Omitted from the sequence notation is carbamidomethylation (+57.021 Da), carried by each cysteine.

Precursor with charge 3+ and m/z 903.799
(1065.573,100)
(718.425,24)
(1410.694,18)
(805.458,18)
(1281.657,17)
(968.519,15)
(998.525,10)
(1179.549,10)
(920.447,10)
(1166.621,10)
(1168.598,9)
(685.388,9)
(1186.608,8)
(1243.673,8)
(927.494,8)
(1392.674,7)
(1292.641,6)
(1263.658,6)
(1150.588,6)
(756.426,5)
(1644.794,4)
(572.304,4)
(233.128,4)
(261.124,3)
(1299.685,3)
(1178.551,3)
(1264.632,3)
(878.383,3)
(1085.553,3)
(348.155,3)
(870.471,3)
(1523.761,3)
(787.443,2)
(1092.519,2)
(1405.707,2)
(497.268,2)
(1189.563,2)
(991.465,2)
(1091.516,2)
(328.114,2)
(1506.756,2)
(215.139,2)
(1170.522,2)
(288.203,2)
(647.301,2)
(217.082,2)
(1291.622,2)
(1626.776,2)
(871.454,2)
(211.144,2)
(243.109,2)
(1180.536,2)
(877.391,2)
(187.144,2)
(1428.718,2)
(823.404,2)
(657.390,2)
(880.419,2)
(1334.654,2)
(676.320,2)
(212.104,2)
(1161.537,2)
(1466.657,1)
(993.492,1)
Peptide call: KDLSGAIANGASTIEDTPYSPSFVLR
Certainty: confident
Close rivals: none in contention
Molecular formula: C119H189N31O41
Calculated mass: 2708.3657 Da
Matched intensity: 76%
Taxon: Sordaria macrospora
Neutral mass: 2708.375 Da
Identified fragments: y9+ (1065.573); y6+ (718.425); y12+ (1410.694); y7+ (805.458); y11+ (1281.657); y8+ (968.519); b11+ (998.525); y10+ (1166.621); b13-H2O+ (1168.598); b7+ (685.388); b13+ (1186.608); b10+ (927.494); y12-H2O+ (1392.674); b8+ (756.426); b17+ (1644.794); b6+ (572.304); PY-CO internal (233.128); PY internal (261.124); b14+ (1299.685); y11-NH3+ (1264.632); b12+ (1085.553); PYS internal (348.155); b9+ (870.471); y13+ (1523.761); y7-H2O+ (787.443); y13-NH3+ (1506.756); TI internal (215.139); y2+ (288.203); DT internal (217.082); ANG internal (243.109); TI-CO internal (187.144); b15+ (1428.718); a7+ (657.390)

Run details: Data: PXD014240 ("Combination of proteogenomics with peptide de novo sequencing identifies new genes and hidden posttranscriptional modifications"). The sample under study is from Sordaria macrospora. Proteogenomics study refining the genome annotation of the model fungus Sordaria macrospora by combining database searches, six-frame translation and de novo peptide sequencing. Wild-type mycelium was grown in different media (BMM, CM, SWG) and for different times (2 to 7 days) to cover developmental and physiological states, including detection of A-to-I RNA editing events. Conditions of this sample: strain: R19027 (wild type); genotype: wild type; genome: PRJNA391581; material: mycelium; time: 7 days; medium: BMM liquid medium; method: trypsin digestion, pH 8. Peptides were generated by digestion with trypsin.